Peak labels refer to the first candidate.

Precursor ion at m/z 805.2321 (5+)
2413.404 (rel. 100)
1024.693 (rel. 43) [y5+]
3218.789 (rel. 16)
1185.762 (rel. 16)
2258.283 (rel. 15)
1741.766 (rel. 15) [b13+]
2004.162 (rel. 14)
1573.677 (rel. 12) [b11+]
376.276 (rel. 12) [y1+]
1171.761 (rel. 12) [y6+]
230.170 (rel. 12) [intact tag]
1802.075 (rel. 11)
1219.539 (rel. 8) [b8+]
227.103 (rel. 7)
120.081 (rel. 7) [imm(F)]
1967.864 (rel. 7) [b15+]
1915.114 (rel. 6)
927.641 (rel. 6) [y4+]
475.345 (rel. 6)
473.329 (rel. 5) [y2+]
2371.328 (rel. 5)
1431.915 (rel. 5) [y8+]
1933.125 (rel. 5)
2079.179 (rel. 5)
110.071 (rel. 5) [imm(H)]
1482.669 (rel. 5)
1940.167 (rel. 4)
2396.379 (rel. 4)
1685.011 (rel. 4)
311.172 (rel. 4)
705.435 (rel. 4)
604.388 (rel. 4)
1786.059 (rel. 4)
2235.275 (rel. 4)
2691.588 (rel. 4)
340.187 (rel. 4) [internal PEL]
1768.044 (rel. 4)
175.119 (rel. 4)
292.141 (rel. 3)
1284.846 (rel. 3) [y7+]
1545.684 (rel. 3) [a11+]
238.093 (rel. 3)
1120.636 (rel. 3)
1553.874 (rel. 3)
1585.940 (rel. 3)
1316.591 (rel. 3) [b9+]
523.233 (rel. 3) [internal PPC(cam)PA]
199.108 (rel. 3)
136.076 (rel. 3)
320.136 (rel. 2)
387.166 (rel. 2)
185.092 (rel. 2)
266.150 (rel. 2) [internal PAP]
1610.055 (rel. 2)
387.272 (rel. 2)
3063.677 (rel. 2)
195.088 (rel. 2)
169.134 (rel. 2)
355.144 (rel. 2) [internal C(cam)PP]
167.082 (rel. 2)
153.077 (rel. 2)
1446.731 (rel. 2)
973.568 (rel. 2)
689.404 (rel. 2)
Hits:
#1 SC(cam)DK(tmt)THTC(cam)PPC(cam)PAPELLGGPSVFLFPPK(tmt)PK(tmt): strong
Modifications: carbamidomethylation on C2, a TMT 6/10/11-plex tag on K4, carbamidomethylation on C8, carbamidomethylation on C11, a TMT 6/10/11-plex tag on K28 and a TMT 6/10/11-plex tag on K30
Theoretical neutral mass: 4021.1236 Da
Precursor mass error: +0.1 ppm
Share of listed intensity explained: 36%
Cleavages seen: 12 of 29
Order not fixed by the main ion series: S1-C8, P10-C11, P12-A13, P14-E15, L16-V22, P27-K28

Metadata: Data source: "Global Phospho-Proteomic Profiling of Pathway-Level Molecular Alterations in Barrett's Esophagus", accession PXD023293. The sample was taken from Homo sapiens. Conditions of this sample: material: esophageal biopsy; multiplexed: Barrett's esophagus, paired adjacent normal and non-Barrett's control biopsies. Enzyme: trypsin. Instrument used: Q Exactive HF-X. Charge deconvolution was applied to those fragments whose charge was readable.